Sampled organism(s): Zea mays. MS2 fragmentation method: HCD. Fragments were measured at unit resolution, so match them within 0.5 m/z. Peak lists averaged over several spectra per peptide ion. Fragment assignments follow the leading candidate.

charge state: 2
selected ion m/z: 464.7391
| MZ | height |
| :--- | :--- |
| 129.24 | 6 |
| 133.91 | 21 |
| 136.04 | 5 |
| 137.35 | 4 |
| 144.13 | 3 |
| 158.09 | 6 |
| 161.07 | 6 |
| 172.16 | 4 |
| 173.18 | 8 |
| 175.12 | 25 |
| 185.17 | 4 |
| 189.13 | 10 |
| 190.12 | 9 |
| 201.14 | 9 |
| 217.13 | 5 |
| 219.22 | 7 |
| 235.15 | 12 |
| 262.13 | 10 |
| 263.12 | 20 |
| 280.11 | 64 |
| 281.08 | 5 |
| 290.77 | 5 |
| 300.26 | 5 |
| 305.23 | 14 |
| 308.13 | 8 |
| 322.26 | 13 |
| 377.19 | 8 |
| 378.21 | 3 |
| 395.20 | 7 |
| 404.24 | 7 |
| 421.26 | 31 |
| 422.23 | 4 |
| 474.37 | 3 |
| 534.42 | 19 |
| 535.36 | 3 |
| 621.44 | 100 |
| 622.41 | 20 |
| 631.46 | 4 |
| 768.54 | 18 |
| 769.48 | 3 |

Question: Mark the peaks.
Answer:
| m/z | ion |
|---|---|
| 175.12 | y1 |
| 322.26 | y2 |
| 421.26 | y3 |
| 534.42 | y4 |
| 621.44 | y5 |
| 768.54 | y6 |
| 308.13 | b2 |
| 395.20 | b3 |
| 158.09 | y1-NH3 |
| 305.23 | y2-NH3 |
| 404.24 | y3-NH3 |
| 377.19 | b3-H2O |
| 280.11 | a2 |
| 422.23 | y3 isotope |
| 535.36 | y4 isotope |
| 622.41 | y5 isotope |
| 769.48 | y6 isotope |

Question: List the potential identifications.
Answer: C(cam)FSIVFR (very high)

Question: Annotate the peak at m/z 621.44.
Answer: At m/z 621.44: y5, corresponding to the last 5 residues (SIVFR), charge 1+.

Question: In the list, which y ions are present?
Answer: y1, y2, y3, y4, y5 and y6.